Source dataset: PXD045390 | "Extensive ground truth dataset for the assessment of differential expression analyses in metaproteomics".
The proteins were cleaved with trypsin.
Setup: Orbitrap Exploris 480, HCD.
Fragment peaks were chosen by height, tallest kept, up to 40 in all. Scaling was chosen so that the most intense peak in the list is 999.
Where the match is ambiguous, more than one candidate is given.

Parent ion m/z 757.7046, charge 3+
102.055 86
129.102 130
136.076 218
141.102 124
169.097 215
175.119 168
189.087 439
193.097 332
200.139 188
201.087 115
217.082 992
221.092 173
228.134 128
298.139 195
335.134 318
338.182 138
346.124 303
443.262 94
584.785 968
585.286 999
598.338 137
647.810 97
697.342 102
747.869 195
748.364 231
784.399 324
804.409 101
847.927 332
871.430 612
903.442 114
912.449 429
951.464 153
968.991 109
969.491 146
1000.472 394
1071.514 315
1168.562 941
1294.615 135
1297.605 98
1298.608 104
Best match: GYNIESLTVSETEHQAHLSR, very strong
Precursor mass error: -0.3 ppm | Share of listed intensity explained: 29% | Bonds covered: 10 of 19 | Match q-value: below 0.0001 | Measured neutral mass: 2270.092 Da | Order taken from the database: G1-Y2, S10-T12, E13-S19
Labelled peaks:
Imm-E	102.055
Imm-Y	136.076
y1+	175.119
a2+	193.097
b2+	221.092
b3+	335.134
y11++	647.810
y12++	697.342
y13++	747.869
y13++ M+1	748.364
y14++	804.409
y15++	847.927
y16-H2O++	903.442
y16++	912.449
y17++	968.991
y17++ M+1	969.491
b12+	1294.615
Another precursor seems to contribute: SEEPAESGEFLYR, charge 2, m/z 757.34; its peaks: b2+ 217.082, y2+ 338.182, b3+ 346.124, y4+ 598.338, y6+ 784.399, y7+ 871.430, y8+ 1000.472, y9+ 1071.514, y10+ 1168.562, y11+ 1297.605